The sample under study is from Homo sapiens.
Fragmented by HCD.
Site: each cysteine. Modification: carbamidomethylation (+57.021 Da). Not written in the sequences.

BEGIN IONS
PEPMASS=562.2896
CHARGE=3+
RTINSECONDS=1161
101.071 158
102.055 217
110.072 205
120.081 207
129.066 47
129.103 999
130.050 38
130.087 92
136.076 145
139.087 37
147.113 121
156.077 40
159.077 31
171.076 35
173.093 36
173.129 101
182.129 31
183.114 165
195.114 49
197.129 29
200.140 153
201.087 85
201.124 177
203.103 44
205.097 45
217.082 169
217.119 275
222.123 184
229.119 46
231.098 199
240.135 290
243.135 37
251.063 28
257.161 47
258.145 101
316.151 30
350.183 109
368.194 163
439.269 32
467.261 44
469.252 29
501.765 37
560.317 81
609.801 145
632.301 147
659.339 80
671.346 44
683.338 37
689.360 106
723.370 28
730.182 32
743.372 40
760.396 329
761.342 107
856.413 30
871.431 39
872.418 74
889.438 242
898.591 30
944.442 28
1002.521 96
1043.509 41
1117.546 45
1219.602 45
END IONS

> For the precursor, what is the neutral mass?
By the relation M = (m/z − 1.00728) × 3, M is 1683.847 Da.

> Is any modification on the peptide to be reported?
Yes. Reportable: cyclisation to pyroglutamate on the N-terminus.

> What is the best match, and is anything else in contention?
[Gln->pyro-Glu]-QKQVTDLEAEREQK (99%)

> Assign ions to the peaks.
imm. Q at 101.071, imm. E at 102.055, y1-H2O+ at 129.103, y1-NH3+ at 130.087, y1+ at 147.113, b2-H2O+ at 222.123, b2+ at 240.135, y2-H2O+ at 257.161, y2-NH3+ at 258.145, internal VTD at 316.151, b3-H2O+ at 350.183, b3+ at 368.194, a4+ at 439.269, b4+ at 467.261, y8++ at 501.765, y4+ at 560.317, y10++ at 609.801, y11++ at 659.339, y5-H2O+ at 671.346, b6+ at 683.338, y5+ at 689.360, y12++ at 723.370, y6-NH3+ at 743.372, y6+ at 760.396, y7-H2O+ at 871.431, y7-NH3+ at 872.418, y7+ at 889.438, y8+ at 1002.521, y9+ at 1117.546

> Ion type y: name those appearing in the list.
y1, y4, y5, y6, y7, y8, y9, y10, y11 and y12.

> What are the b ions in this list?
b2, b3, b4 and b6.